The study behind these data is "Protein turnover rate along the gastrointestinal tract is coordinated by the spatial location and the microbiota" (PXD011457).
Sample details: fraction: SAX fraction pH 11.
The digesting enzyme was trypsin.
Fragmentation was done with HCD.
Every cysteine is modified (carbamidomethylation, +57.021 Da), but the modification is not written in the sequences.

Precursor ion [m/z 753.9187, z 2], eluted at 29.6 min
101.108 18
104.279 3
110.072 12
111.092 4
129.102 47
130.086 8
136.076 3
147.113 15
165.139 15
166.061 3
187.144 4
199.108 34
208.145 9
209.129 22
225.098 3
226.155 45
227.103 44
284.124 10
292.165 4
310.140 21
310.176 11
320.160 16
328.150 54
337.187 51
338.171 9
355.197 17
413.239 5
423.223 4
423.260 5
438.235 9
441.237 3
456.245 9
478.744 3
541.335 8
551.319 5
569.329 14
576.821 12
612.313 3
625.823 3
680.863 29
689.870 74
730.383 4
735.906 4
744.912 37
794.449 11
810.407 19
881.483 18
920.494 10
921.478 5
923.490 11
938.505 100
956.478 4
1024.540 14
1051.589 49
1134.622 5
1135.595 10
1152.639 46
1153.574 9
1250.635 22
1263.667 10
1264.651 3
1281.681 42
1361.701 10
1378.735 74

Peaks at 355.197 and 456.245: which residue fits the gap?
The distance between the peaks is 101.048, which fits the residue mass of threonine (T), 101.048.

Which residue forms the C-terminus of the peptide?
Lysine, K.

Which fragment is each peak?
938.51 -> y8, 1378.74 -> y12, 689.87 -> y12²⁺, 328.15 -> int(PET), 337.19 -> b3-H2O, 1051.59 -> y9, 129.10 -> y1-H2O, 1152.64 -> y10, 226.16 -> b2, 227.10 -> int(PE), 1281.68 -> y11, 744.91 -> precursor-H2O²⁺, 199.11 -> int(PE-CO), 680.86 -> b12²⁺, 209.13 -> b2-NH3, 310.14 -> int(PET-H2O), 881.48 -> y7, 101.11 -> a1, 355.20 -> b3, 147.11 -> y1, 569.33 -> b5, 576.82 -> y10²⁺, 794.45 -> y6, 310.18 -> y2, 920.49 -> y8-H2O, 1263.67 -> y11-H2O, 1361.70 -> y12-NH3, 208.15 -> b2-H2O, 456.25 -> b4, 338.17 -> b3-NH3, 438.24 -> b4-H2O, 130.09 -> y1-NH3, 541.34 -> a5, 1134.62 -> y10-H2O, 423.26 -> y3, 921.48 -> y8-NH3, 551.32 -> b5-H2O, 292.17 -> y2-H2O, 136.08 -> immonium Y, 441.24 -> int(PETL), 1264.65 -> y11-NH3

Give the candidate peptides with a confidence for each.
1) KPETLGSNTRLYK (prob. 99%)

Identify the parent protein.
UDP-glucuronosyltransferase (Ugt2b34, Q8K154), residues 346 to 358.

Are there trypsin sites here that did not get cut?
It contains 1, located after R10.

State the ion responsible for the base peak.
m/z 938.505 corresponds to y8, i.e. the last 8 residues (GSNTRLYK), charge 1+.